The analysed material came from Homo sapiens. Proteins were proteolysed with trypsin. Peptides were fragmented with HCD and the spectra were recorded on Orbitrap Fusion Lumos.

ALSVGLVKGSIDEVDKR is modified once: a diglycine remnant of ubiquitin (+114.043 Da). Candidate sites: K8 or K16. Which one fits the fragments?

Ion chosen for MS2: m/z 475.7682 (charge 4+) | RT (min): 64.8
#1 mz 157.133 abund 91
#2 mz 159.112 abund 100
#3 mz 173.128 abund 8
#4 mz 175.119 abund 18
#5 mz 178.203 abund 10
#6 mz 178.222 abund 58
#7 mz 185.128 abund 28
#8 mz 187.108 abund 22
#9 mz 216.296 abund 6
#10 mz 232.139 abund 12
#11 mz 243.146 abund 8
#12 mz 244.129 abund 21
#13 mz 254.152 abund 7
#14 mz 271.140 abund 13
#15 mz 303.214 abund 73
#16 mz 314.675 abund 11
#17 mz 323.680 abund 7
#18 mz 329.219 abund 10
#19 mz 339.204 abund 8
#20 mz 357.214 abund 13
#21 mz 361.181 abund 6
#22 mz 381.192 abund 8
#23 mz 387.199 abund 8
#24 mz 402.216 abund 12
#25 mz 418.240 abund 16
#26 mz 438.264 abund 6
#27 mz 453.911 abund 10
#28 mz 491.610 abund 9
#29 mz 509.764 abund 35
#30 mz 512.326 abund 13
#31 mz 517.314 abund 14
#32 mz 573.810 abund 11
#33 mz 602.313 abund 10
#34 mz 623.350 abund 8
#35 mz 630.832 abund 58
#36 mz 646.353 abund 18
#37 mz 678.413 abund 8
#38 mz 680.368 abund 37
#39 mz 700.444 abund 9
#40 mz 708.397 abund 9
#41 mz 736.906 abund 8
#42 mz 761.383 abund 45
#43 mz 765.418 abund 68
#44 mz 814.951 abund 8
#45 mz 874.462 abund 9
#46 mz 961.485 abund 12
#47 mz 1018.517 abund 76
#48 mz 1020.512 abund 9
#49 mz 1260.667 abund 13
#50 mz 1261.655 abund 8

The modification must be on K8, not on K16, to fit y2 at 303.214, y6 at 761.383 and y9 at 1018.517. Site: K8. Peptide: ALSVGLVK(+114.04)GSIDEVDKR.

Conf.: confident
Annotation:
- y1, 175.119
- y2, 303.214
- y3, 418.240
- y4, 517.314
- y5, 646.353
- y5^2, 323.680
- y6, 761.383
- y6^2, 381.192
- y7, 874.462
- y8, 961.485
- y9, 1018.517
- y9^2, 509.764
- y10, 1260.667
- y10^2, 630.832
- y11^2, 680.368
- y11^3, 453.911
- y12^2, 736.906
- y12^3, 491.610
- y13^2, 765.418
- y14^2, 814.951
- b2, 185.128
- y5-H2O^2, 314.675
- b3-H2O, 254.152
- a2, 157.133
- internal-SV-CO, 159.112
- internal-SV, 187.108
- internal-DK, 244.129
- internal-LSVG, 357.214
- internal-K(+114.04)GS, 387.199